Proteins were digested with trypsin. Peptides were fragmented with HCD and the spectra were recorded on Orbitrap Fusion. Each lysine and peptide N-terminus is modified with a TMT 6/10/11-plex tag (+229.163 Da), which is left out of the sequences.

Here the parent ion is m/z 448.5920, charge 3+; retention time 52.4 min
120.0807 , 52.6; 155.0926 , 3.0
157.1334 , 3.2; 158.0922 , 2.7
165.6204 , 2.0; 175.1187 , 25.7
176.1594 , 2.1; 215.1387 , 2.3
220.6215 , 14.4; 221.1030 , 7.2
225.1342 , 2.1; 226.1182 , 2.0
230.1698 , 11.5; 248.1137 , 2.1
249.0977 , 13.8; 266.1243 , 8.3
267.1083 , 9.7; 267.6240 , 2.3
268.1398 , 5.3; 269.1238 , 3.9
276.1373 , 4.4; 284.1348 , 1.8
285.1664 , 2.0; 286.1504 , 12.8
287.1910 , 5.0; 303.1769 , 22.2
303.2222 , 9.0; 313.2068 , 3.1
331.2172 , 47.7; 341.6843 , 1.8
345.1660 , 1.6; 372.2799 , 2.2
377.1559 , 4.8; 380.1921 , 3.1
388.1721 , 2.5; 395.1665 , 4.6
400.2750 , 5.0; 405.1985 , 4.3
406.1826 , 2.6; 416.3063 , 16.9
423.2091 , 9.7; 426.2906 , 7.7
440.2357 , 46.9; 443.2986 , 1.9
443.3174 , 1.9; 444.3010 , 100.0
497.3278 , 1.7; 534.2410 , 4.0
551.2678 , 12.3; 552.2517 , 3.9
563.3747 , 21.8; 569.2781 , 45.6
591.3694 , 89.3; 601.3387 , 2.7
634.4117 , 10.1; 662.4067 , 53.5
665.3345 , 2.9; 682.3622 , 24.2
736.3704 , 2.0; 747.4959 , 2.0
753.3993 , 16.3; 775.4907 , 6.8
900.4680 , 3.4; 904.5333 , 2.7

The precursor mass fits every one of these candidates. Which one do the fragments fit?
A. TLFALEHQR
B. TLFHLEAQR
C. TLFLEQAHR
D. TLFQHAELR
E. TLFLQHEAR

Answer: A, TLFALEHQR.

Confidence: 99%
Peak annotations: Imm-F (120.0807), y1-17 (158.0922), y1 (175.1187), y3(2+) (220.6215), intact tag (230.1698), internal-EH-18 (249.0977), internal-HQ (266.1243), internal-EH (267.1083), y4-18(2+) (276.1373), y2-18 (285.1664), y2-17 (286.1504), y2 (303.1769), a1 (303.2222), b1 (331.2172), y5(2+) (341.6843), internal-EHQ-18 (377.1559), internal-LEH (380.1921), internal-EHQ (395.1665), a2 (416.3063), y3-17 (423.2091), b2-18 (426.2906), y3 (440.2357), b2 (444.3010), y4-18 (551.2678), y4-17 (552.2517), a3 (563.3747), y4 (569.2781), b3 (591.3694), a4 (634.4117), b4 (662.4067), y5-17 (665.3345), y5 (682.3622), y6-17 (736.3704), a5 (747.4959), y6 (753.3993), b5 (775.4907), y7 (900.4680), b6 (904.5333)